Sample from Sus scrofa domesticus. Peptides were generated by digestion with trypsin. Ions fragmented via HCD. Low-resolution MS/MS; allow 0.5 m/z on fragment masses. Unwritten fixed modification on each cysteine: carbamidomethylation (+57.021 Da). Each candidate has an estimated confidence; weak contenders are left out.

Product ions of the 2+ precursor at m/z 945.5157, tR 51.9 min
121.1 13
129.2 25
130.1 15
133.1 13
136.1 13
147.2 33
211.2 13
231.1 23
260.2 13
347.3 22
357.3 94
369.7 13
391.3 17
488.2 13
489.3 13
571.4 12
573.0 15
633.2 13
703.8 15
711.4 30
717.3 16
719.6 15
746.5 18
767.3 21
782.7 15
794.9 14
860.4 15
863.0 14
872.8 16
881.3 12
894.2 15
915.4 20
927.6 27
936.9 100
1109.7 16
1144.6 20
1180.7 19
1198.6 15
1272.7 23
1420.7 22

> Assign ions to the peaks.
| m/z | ion |
|---|---|
| 147.2 | y1+ |
| 260.2 | y2+ |
| 357.3 | y3+ |
| 746.5 | y6+ |
| 1272.7 | y10+ |
| 881.3 | y15++ |
| 1420.7 | b12+ |
| 129.2 | y1-H2O+ |
| 573.0 | y9++ or b10++ |
| 1144.6 | b10+ or y9+ |
| 936.9 | precursor-H2O++ |

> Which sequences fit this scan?
1) EAANTMKLERFEIPIK, 99%

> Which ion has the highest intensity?
The signal at m/z 936.9 is annotated precursor-H2O++: the whole peptide after loss of water.

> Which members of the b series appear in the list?
b12.